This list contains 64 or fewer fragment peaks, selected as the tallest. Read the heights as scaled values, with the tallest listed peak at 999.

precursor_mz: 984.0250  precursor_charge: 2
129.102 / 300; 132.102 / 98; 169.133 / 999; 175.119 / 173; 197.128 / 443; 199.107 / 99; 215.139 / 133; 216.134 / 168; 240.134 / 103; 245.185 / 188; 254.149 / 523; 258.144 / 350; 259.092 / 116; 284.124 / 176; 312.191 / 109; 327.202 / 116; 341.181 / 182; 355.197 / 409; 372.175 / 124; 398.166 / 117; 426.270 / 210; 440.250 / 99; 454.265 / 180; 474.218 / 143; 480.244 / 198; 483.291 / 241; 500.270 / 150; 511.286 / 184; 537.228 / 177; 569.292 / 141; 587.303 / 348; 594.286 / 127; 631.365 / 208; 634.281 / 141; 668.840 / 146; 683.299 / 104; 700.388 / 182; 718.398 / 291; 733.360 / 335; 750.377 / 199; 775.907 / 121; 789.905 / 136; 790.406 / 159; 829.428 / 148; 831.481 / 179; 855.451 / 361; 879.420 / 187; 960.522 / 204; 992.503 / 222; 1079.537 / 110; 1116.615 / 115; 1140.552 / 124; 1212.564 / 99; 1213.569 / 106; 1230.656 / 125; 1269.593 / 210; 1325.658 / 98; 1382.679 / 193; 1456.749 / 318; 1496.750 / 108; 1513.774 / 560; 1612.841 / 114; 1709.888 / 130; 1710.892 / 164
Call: SGLPVGPENGVELSKEELI (99%)
Modified residues: none
Calculated monoisotopic mass: 1966.0259 Da
Matched intensity: 51%
Protein: Signal recognition particle receptor subunit alpha (SRPRA, P08240)
Taxon: Homo sapiens
Labelled peaks:
| m/z | ion |
|---|---|
| 132.102 | y1 |
| 240.134 | b3-H2O |
| 245.185 | y2 |
| 254.149 | int. PVG |
| 258.144 | b3 |
| 284.124 | int. GPE |
| 327.202 | a4 |
| 355.197 | b4 |
| 372.175 | int. EEL |
| 398.166 | int. GPEN |
| 426.270 | a5 |
| 454.265 | b5 |
| 474.218 | int. SKEE |
| 480.244 | int. PVGPE |
| 483.291 | a6 |
| 500.270 | int. KEEL |
| 511.286 | b6 |
| 594.286 | int. PVGPEN |
| 631.365 | y5 |
| 700.388 | y6-H2O |
| 718.398 | y6 |
| 831.481 | y7 |
| 855.451 | y16²⁺ |
| 960.522 | y8 |
| 1116.615 | y10 |
| 1230.656 | y11 |
| 1456.749 | y13 |
| 1496.750 | y14-NH3 |
| 1513.774 | y14 |
| 1612.841 | y15 |
| 1709.888 | y16 |
| 1710.892 | y16 13C |

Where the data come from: Organism(s): Homo sapiens. Conditions of this sample: clinical group: histologically normal; time: fetal; material: liver; extract: basic reversed-phase peptide fractionation; method: basic reversed-phase fractionation, LTQ Orbitrap Elite; fraction: 20. The peptide ions were fragmented by HCD.